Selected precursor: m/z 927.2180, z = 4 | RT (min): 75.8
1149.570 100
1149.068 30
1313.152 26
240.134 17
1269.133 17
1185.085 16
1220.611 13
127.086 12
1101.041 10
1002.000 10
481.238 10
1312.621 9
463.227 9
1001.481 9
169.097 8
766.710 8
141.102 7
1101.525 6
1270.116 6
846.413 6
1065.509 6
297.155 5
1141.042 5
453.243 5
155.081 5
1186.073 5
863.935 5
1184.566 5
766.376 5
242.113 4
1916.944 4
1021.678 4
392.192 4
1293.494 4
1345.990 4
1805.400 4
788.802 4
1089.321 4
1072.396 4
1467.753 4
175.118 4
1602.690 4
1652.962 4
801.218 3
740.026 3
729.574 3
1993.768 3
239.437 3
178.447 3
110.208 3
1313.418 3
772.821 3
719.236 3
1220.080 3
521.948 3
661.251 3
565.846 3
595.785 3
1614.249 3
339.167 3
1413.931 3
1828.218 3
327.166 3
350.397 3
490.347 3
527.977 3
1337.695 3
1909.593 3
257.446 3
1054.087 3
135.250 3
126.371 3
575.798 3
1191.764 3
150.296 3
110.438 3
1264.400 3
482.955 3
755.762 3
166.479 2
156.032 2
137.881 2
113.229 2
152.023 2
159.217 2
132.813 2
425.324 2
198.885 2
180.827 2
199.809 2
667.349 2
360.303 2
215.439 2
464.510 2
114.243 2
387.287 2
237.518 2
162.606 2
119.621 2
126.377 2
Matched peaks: y21++ (1149.570), internal PAA (240.134), y24++ (1269.133), y22++ (1185.085), y23++ (1220.611), y20++ (1101.041), y25++ (1312.621), y21+++ (766.710), y24+++ (846.413), y19++ (1065.509), internal GAAP (297.155), y21-NH3++ (1141.042), internal GPS (242.113), y28++ (1467.753), y1 (175.118), internal GPSP (339.167), internal SPAA (327.166)
Interpretation: YLELRPRGPSPAAPAQ[Deamidated]FEC[Carbamidomethyl]VEVALEEGAAPARPR (0.85)
Mods: deamidation on Q16 and carbamidomethylation on C19 | Chemical formula: C163H257N47O50S | Error: -8.2 ppm | Cleavages seen: 9 of 33 | Source protein: Proline-rich basic protein 1 (PROB1, E7EW31) | Protein's organism: Homo sapiens | Precursor neutral mass: 3704.843 Da | Residues whose order the peaks leave open: Y1-P6, R7-P9, Q16-P33

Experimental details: organism=Homo sapiens. Experimental condition: clinical group: histologically normal; time: adult; material: prostate; extract: basic reversed-phase peptide fractionation; method: basic reversed-phase fractionation, LTQ Orbitrap Elite; fraction: 05. Peptides were fragmented with HCD.